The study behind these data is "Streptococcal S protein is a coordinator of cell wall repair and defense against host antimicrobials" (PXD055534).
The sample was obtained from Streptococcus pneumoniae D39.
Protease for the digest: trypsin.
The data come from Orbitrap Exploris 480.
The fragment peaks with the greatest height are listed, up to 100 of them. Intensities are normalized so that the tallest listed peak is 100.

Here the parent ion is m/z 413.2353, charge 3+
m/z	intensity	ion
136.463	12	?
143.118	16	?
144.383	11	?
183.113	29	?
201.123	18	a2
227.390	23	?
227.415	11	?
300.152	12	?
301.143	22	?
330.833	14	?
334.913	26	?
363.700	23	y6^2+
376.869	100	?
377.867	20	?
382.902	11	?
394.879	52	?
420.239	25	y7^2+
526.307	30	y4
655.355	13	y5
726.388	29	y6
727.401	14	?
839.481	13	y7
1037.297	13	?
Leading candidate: EVGLLAEHLTR, probability 0.90
Modifications: none; Calculated monoisotopic mass: 1236.6826 Da; Intensity explained: 28%